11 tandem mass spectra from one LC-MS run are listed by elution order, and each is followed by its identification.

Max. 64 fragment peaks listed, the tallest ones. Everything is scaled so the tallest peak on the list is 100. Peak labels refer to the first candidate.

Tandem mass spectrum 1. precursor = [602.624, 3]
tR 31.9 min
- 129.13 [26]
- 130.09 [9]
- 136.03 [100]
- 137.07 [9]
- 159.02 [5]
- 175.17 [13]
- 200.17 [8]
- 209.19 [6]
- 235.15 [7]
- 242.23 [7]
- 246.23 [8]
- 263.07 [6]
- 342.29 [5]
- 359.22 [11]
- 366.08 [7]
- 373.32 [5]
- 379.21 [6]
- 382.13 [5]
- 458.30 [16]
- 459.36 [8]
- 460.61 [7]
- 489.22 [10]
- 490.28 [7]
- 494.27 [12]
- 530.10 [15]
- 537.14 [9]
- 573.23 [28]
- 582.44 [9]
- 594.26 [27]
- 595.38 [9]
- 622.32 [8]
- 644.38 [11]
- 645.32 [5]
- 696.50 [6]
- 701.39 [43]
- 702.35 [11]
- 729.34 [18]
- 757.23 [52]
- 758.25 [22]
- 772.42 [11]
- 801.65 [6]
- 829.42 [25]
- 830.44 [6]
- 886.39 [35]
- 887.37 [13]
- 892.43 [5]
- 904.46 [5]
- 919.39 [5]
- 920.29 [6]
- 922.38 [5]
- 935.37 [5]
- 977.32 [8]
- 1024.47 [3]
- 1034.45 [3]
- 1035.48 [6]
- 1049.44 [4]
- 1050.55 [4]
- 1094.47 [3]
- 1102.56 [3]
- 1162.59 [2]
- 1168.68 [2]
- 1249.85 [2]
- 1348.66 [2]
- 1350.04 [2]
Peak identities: 175.17 [y(1)], 246.23 [y(2)], 359.22 [y(3)], 458.30 [y(4)], 573.23 [y(5)], 644.38 [y(6)], 701.39 [y(7)], 772.42 [y(8)], 829.42 [y(9)], 886.39 [y(10)], 1049.44 [y(11)], 366.08 [b(3)], 537.14 [b(6)], 594.26 [b(7)], 757.23 [b(8)], 379.21 [b(8)^2+], 920.29 [b(9)], 460.61 [b(9)^2+], 977.32 [b(10)], 489.22 [b(10)^2+], 1034.45 [b(11)], 1162.59 [b(13)], 1348.66 [b(15)], 209.19 [a(2)], 729.34 [a(8)], 136.03 [Y immonium], 595.38 [b(7) 13C], 645.32 [y(6) 13C], 702.35 [y(7) 13C], 758.25 [b(8) 13C], 830.44 [y(9) 13C], 887.37 [y(10) 13C]
Match: HVEGGGGYYGGAGADVLAR (firm)

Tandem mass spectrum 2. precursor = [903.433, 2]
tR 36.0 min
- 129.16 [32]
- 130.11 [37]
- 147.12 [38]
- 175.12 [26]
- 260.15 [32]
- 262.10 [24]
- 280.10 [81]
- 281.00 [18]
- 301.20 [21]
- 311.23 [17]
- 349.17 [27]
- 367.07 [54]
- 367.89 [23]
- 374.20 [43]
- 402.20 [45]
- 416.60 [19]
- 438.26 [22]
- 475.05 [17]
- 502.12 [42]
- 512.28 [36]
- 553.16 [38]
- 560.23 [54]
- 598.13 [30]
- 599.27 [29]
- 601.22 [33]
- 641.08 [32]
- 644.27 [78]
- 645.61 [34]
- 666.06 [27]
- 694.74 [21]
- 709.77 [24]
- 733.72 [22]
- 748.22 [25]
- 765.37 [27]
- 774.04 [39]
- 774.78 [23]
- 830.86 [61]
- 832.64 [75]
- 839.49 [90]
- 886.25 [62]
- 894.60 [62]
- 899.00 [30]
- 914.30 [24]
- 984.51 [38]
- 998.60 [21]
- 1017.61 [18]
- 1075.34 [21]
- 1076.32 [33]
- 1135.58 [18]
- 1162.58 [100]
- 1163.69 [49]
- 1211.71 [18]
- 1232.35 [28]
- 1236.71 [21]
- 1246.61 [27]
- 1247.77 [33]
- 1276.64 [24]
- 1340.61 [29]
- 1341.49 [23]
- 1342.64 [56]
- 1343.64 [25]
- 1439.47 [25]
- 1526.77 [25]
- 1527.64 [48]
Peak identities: 147.12 [y(1)], 260.15 [y(2)], 374.20 [y(3)], 560.23 [y(4)], 1162.58 [y(9)], 1276.64 [y(10)], 1526.77 [y(12)], 832.64 [y(13)^2+], 280.10 [b(3)], 367.07 [b(4)], 644.27 [b(6)], 984.51 [b(9)], 1246.61 [b(11)], 774.04 [b(13)^2+], 129.16 [y(1)-18], 130.11 [y(1)-17], 262.10 [b(3)-18], 349.17 [b(4)-18], 512.28 [b(5)-18], 894.60 [p-18^2+], 1163.69 [y(9) 13C]
Match: AAHSYNPKDFDWNLK (firm)

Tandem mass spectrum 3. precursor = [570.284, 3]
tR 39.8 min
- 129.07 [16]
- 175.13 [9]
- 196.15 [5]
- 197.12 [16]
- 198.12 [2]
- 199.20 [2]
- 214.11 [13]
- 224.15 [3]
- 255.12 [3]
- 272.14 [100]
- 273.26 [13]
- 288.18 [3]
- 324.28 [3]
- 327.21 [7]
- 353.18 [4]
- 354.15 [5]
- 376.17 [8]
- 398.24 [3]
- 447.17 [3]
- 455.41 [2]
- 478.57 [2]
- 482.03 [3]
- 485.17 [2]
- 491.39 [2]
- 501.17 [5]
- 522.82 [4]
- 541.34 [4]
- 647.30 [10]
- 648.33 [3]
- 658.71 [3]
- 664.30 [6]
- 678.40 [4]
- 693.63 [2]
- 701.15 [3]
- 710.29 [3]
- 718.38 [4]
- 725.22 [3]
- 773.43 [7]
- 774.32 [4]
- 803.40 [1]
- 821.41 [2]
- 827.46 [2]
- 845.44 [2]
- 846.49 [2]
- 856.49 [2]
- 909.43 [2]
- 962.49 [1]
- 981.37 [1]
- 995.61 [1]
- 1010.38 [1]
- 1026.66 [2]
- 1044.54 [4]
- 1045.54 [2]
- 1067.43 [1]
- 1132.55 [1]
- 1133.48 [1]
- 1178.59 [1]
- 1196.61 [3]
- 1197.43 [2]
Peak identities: 175.13 [y(1)], 272.14 [y(2)], 647.30 [y(5)], 718.38 [y(6)], 255.12 [y(2)-17], 224.15 [b(2)-18], 353.18 [b(3)-18], 354.15 [b(3)-17], 501.17 [b(4)-17], 845.44 [b(7)-18], 710.29 [b(12)-18^2+], 214.11 [a(2)]
Match: QIEFM[Oxidation]PTKAPYDPR (good)

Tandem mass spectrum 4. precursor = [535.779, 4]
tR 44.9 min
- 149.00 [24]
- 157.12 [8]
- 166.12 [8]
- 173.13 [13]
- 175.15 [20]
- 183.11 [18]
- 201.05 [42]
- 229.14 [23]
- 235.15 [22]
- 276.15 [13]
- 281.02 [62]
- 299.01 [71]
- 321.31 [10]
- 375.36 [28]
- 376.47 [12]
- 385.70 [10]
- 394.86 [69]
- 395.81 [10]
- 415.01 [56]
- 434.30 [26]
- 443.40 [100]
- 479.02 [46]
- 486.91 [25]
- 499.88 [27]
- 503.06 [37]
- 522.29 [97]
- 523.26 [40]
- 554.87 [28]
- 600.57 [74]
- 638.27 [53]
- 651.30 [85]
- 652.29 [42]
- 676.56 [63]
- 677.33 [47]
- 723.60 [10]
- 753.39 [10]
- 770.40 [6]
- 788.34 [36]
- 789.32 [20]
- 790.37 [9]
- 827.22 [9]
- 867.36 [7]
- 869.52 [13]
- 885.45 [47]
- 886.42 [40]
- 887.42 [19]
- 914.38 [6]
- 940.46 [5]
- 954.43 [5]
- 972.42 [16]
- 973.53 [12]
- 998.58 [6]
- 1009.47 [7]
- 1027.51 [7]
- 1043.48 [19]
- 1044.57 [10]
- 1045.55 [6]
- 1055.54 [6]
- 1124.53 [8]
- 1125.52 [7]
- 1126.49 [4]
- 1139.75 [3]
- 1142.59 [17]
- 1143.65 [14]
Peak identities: 175.15 [y(1)], 276.15 [y(2)], 375.36 [y(3)], 522.29 [y(4)], 651.30 [y(5)], 788.34 [y(6)], 394.86 [y(6)^2+], 885.45 [y(7)], 443.40 [y(7)^2+], 972.42 [y(8)], 486.91 [y(8)^2+], 1043.48 [y(9)], 1142.59 [y(10)], 753.39 [y(13)^2+], 554.87 [y(14)^3+], 600.57 [y(15)^3+], 638.27 [y(16)^3+], 229.14 [b(2)], 998.58 [b(8)], 499.88 [b(8)^2+], 157.12 [y(1)-18], 770.40 [y(6)-18], 867.36 [y(7)-18], 954.43 [y(8)-18], 1124.53 [y(10)-18], 201.05 [a(2)], 676.56 [y(17)^3+ or b(12)^2+], 523.26 [y(4) 13C], 652.29 [y(5) 13C], 789.32 [y(6) 13C], 973.53 [y(8) 13C], 1044.57 [y(9) 13C], 1143.65 [y(10) 13C]
Match: LDLHRDFTVASPHEFVTR (firm)

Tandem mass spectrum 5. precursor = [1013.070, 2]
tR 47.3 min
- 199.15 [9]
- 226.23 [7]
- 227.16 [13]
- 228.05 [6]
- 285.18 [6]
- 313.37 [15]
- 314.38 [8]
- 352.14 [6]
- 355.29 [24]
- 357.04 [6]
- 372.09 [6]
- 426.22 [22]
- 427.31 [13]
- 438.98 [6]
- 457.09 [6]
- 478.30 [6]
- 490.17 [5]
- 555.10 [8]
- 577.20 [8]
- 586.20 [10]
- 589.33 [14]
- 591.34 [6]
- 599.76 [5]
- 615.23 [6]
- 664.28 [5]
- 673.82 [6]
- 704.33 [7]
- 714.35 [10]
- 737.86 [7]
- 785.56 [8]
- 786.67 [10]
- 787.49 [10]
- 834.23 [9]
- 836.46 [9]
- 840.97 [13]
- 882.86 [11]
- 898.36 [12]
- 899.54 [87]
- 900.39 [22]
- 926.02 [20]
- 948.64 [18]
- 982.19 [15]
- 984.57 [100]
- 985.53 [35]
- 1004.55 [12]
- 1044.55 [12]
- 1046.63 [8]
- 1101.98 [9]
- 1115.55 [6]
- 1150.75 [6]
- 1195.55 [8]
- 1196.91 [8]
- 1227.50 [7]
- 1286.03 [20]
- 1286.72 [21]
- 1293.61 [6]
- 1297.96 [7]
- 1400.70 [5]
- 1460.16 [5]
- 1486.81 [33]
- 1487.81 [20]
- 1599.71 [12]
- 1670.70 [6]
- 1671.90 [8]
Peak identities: 589.33 [y(5)], 1286.72 [y(11)], 1486.81 [y(13)], 1599.71 [y(14)], 1670.70 [y(15)], 899.54 [y(16)^2+], 227.16 [b(2)], 355.29 [b(3)], 426.22 [b(4)], 1195.55 [b(11)], 836.46 [b(8)-17], 199.15 [a(2)], 1487.81 [y(13) 13C]
Match: IIQAISLNENVQLNKAEK (good)

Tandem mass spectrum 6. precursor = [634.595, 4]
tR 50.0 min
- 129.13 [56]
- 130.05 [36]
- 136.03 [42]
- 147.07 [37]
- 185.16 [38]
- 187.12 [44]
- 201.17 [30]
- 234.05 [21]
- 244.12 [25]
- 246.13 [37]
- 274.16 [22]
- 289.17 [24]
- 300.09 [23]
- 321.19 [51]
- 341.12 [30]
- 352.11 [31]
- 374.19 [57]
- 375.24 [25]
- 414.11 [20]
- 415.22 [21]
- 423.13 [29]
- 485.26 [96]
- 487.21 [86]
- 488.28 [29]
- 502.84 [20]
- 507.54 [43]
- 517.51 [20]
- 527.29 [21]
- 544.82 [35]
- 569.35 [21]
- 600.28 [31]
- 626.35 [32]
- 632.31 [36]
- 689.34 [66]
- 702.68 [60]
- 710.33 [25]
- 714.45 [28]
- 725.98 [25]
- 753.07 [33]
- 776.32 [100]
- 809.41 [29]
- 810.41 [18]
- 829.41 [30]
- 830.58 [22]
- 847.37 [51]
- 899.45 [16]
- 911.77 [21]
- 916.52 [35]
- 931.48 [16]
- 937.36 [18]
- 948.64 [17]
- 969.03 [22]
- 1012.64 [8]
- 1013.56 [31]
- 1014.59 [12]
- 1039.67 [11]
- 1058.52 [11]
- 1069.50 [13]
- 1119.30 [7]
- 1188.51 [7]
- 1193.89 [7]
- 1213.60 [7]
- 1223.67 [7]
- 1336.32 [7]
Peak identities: 374.19 [y(3)], 487.21 [y(4)], 244.12 [y(4)^2+], 600.28 [y(5)], 714.45 [y(6)], 829.41 [y(7)], 415.22 [y(7)^2+], 916.52 [y(8)], 1013.56 [y(9)], 776.32 [y(14)^2+], 626.35 [b(5)], 911.77 [b(16)^2+], 899.45 [y(8)-17], 753.07 [b(13)-18^2+], 341.12 [a(3)], 185.16 [a(2) or b(3)^2+], 136.03 [Y immonium], 488.28 [y(4) 13C], 1014.59 [y(9) 13C]
Match: VLRKEPYVSTFTTPSDNLLAQR (good)

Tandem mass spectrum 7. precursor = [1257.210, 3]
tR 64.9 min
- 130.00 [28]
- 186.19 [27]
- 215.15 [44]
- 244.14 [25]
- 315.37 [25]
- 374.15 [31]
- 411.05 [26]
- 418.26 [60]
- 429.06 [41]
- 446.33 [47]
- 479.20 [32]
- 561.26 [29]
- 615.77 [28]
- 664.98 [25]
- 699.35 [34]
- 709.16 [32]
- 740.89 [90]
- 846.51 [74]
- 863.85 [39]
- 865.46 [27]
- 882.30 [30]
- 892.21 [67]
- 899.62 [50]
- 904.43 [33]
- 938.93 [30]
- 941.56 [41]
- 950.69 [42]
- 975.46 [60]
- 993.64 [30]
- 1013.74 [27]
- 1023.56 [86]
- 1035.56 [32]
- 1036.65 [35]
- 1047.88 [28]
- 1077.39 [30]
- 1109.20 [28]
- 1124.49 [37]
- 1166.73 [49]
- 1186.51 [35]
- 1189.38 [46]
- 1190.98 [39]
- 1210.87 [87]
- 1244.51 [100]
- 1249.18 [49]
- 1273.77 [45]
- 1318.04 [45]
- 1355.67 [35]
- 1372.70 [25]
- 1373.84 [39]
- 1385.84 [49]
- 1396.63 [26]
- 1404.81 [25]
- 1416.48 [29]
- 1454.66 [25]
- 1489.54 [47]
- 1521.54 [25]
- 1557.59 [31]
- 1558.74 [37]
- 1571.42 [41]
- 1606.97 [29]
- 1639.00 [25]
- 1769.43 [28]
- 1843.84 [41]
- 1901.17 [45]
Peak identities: 446.33 [y(4)], 561.26 [y(5)], 846.51 [y(8)], 975.46 [y(9)], 1244.51 [y(12)], 1372.70 [y(13)], 1557.59 [y(15)], 1606.97 [y(29)^2+], 215.15 [b(2)], 429.06 [b(4)], 1013.74 [b(17)^2+], 1769.43 [y(32)-18^2+], 411.05 [b(4)-18], 1558.74 [y(15) 13C]
Match: VDVDEYDENKFVDEEEAGEGQQGPDEGEVDSAIR (good)

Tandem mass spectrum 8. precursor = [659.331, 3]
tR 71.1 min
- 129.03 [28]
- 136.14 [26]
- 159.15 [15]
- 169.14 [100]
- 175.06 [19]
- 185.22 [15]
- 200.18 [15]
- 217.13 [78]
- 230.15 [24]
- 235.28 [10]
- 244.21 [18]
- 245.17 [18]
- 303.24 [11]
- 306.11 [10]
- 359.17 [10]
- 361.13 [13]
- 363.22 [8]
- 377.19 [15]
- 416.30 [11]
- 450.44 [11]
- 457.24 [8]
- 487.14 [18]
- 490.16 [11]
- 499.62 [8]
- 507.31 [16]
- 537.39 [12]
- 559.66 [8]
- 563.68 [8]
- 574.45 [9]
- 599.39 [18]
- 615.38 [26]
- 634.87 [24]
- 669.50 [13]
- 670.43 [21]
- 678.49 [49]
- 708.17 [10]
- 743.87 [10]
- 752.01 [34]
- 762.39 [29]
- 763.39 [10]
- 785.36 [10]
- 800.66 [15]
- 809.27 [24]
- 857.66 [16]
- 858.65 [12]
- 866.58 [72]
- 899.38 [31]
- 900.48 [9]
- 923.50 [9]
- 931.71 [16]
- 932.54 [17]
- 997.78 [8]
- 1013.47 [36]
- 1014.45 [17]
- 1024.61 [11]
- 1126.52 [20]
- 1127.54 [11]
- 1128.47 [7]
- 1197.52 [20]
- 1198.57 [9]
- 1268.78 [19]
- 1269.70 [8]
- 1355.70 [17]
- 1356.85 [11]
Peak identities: 175.06 [y(1)], 303.24 [y(2)], 416.30 [y(3)], 487.14 [y(4)], 244.21 [y(4)^2+], 615.38 [y(5)], 762.39 [y(6)], 899.38 [y(7)], 450.44 [y(7)^2+], 1013.47 [y(8)], 507.31 [y(8)^2+], 1126.52 [y(9)], 563.68 [y(9)^2+], 1197.52 [y(10)], 1268.78 [y(11)], 634.87 [y(11)^2+], 1355.70 [y(12)], 678.49 [y(12)^2+], 752.01 [y(13)^2+], 809.27 [y(14)^2+], 866.58 [y(15)^2+], 359.17 [b(3)], 708.17 [b(6)], 669.50 [y(12)-18^2+], 457.24 [b(4)-17], 217.13 [a(2)], 763.39 [y(6) 13C], 900.48 [y(7) 13C], 1014.45 [y(8) 13C], 1127.54 [y(9) 13C], 1198.57 [y(10) 13C], 1269.70 [y(11) 13C], 1356.85 [y(12) 13C]
Match: LMNDFSAALNHFQAIQR (firm)

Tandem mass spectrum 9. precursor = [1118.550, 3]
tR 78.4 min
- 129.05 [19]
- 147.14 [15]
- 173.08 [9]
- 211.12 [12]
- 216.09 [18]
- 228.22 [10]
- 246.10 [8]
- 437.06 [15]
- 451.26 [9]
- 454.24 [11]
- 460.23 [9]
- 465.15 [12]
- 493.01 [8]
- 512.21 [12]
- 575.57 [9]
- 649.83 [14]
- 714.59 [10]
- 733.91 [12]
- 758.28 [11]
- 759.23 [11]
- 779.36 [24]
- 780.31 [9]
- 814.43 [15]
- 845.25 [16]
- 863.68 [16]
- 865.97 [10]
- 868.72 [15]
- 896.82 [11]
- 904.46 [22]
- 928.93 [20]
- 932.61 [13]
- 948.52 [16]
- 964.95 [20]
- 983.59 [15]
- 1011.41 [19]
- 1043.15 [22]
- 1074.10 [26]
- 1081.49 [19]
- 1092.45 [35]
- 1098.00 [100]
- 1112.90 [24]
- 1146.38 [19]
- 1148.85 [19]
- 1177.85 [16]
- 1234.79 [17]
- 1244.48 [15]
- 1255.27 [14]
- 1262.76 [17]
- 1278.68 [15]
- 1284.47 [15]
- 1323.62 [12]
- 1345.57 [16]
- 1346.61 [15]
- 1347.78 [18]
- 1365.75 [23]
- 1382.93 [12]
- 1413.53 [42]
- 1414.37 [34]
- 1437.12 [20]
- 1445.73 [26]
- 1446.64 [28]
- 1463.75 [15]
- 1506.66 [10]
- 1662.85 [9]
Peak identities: 147.14 [y(1)], 246.10 [y(2)], 173.08 [y(3)^2+], 460.23 [y(4)], 779.36 [y(7)], 454.24 [y(9)^2+], 1081.49 [y(11)], 1244.48 [y(12)], 1345.57 [y(13)], 1146.38 [y(23)^2+], 575.57 [b(11)^2+], 129.05 [y(1)-18], 948.52 [b(9) or b(19)^2+], 780.31 [y(7) 13C], 1346.61 [y(13) 13C]
Match: LLLAHDADVNSQSSTGNTALTYACAGGYVDVVK (good)

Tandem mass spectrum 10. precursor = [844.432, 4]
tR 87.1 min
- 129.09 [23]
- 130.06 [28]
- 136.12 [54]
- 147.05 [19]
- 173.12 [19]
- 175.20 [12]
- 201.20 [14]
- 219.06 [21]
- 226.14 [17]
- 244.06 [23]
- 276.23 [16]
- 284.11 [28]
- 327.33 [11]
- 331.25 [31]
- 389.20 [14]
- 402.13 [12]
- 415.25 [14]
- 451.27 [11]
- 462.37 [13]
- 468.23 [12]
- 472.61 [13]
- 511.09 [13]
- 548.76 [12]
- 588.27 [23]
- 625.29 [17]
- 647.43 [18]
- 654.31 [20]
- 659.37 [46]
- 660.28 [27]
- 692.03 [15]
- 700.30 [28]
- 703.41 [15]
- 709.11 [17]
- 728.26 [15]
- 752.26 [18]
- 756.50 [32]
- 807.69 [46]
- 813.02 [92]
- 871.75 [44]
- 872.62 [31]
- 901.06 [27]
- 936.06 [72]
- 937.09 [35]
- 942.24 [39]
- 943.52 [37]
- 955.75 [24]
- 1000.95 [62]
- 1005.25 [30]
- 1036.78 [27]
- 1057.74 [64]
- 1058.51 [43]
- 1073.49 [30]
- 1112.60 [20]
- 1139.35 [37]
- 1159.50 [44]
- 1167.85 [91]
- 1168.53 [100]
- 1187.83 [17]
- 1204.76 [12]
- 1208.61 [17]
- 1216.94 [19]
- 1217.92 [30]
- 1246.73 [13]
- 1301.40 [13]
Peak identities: 175.20 [y(1)], 331.25 [y(2)], 451.27 [y(8)^2+], 871.75 [y(15)^2+], 936.06 [y(16)^2+], 1000.95 [y(17)^2+], 1057.74 [y(18)^2+], 1139.35 [y(19)^2+], 1167.85 [y(20)^2+], 402.13 [b(4)], 588.27 [b(6)], 659.37 [b(7)], 756.50 [b(8)], 1301.40 [y(22)-18^2+], 136.12 [Y immonium]
Match: KSDASVAPWVGYNEEETIQQQILALSADRR (firm)

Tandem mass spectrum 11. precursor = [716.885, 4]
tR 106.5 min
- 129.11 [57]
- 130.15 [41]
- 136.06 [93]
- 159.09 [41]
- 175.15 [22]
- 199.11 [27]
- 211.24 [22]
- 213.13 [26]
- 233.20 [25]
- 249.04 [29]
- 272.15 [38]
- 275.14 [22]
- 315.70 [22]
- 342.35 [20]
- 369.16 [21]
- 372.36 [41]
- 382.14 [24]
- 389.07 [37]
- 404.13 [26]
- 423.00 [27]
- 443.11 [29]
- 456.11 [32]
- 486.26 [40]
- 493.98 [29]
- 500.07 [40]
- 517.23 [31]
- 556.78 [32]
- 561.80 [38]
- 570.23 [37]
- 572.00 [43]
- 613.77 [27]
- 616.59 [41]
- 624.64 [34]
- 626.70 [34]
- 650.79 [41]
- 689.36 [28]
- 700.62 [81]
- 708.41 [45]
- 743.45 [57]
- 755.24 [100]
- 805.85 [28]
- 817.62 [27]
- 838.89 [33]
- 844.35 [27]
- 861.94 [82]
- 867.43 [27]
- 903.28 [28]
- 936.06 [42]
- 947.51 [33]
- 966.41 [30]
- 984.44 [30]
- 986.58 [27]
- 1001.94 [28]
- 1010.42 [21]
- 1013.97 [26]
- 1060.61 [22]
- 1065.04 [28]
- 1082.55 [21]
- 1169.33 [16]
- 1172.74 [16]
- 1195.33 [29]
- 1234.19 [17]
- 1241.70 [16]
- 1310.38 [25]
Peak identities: 404.13 [y(3)], 517.23 [y(4)], 743.45 [y(6)], 372.36 [y(6)^2+], 844.35 [y(7)], 423.00 [y(7)^2+], 947.51 [y(8)], 1060.61 [y(9)], 213.13 [b(2)], 456.11 [b(4)], 342.35 [b(6)^2+], 700.62 [b(12)^2+], 838.89 [b(14)^2+], 903.28 [b(15)^2+], 708.41 [b(18)^3+], 129.11 [y(1)-18], 1082.55 [y(18)-18^2+], 1001.94 [b(17)-18^2+], 136.06 [Y immonium]
Match: VLKDVKFPLMLDIYELCTPELQEK (good)

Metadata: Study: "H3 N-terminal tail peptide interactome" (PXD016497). Taxon: Xenopus laevis. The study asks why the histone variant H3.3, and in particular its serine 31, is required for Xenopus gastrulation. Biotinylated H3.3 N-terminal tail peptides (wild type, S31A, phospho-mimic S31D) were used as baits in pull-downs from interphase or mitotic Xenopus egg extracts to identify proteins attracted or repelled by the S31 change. Recorded for this sample: material: egg extract; extract: biotinylated H3.3 N-terminal tail peptide pull-down, streptavidin beads. The digesting enzyme was trypsin. These are HCD spectra acquired on Orbitrap Fusion. Expect fragment mass errors of up to 0.5 m/z.